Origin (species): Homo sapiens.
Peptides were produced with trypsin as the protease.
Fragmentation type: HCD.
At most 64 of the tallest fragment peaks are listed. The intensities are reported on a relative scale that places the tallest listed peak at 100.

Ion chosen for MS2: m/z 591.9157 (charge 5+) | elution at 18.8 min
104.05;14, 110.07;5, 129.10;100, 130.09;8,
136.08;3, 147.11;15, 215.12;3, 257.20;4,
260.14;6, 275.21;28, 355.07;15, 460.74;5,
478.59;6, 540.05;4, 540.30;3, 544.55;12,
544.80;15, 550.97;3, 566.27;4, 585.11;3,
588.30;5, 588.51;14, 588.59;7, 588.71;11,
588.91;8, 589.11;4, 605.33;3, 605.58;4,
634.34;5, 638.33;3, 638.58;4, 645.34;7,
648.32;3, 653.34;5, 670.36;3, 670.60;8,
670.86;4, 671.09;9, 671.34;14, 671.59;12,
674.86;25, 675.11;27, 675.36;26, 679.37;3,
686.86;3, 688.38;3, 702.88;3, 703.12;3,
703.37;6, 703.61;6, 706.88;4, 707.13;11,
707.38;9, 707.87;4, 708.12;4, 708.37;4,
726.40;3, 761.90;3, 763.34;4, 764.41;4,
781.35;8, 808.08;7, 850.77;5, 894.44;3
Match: MKYDKDIKKEKDKGKAESGKEEDKK
Probability: 0.90
Mods: none; Monoisotopic mass: 2954.5383 Da; Precursor mass error: +1.3 ppm; Share of listed intensity explained: 47%; Protein: Translocation protein SEC62 (SEC62, Q99442)
Annotation: 104.05 is Imm-M, 129.10 is y1-H2O, 130.09 is y1-NH3, 136.08 is Imm-Y, 147.11 is y1, 257.20 is y2-H2O, 260.14 is b2, 275.21 is y2, 460.74 is y8++, 478.59 is y13+++, 550.97 is b13+++, 588.51 is prec-NH3^5, 588.71 is prec-NH3^5 isotope, 588.91 is prec-NH3^5 2nd isotope, 589.11 is prec-NH3^5 3rd isotope, 645.34 is y17+++, 648.32 is y5, 653.34 is y12++, 679.37 is b17+++, 708.37 is b18+++, 761.90 is b12++, 763.34 is b6-H2O, 781.35 is b6, 894.44 is b7